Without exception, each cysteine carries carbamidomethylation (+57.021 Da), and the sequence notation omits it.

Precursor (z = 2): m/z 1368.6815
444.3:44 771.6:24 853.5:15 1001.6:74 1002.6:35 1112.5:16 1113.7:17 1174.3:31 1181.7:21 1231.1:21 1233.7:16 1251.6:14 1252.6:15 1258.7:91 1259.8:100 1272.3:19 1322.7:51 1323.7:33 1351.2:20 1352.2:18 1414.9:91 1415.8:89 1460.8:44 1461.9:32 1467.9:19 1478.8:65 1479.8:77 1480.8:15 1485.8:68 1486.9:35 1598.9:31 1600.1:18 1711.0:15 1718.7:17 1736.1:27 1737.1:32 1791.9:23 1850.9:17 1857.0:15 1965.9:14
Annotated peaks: [(444.3, "y4"), (771.6, "y7 +LDV"), (1001.6, "y9 +N(deam)D"), (1258.7, "y11 +EQ"), (1414.9, "y13 +GV"), (1485.8, "y14 +A"), (1598.9, "y15 +L"), (1174.3, "y22++"), (1251.6, "b11"), (1322.7, "b12 +A"), (1478.8, "b14 +GV"), (1736.1, "b16 +EQ"), (1850.9, "b17 +N(deam)"), (1965.9, "b18 +D"), (1112.5, "y10-NH3"), (1467.9, "y14-H2O"), (1233.7, "b11-H2O"), (1460.8, "b14-H2O"), (853.5, "a8"), (1002.6, "y9 isotope"), (1323.7, "b12 isotope"), (1415.8, "y13 isotope"), (1461.9, "b14-H2O isotope"), (1486.9, "y14 isotope"), (1600.1, "y15 isotope"), (1737.1, "b16 isotope")]
Candidate: YILYDGGVEQLAGVEQN(deam)DLDVPVTK, good, 85% / other, speculative, 15%
Chemical formula: C122H190N28O43; Theoretical neutral mass: 2735.3542 Da; Mass error: -2.1 ppm; Measured neutral mass: 2735.348 Da

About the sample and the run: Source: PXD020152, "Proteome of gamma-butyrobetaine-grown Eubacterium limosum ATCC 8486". The sample under study is from Eubacterium limosum. Sample details: strain: ATCC 8486; genome: CP019962.1; material: cells; treatment: gamma-butyrobetaine as growth substrate; dose: 50 mM; medium: defined anaerobic low salt medium. Enzyme used for proteolysis: trypsin. Analysis was carried out on Orbitrap Fusion. Expect fragment mass errors of up to 0.5 m/z.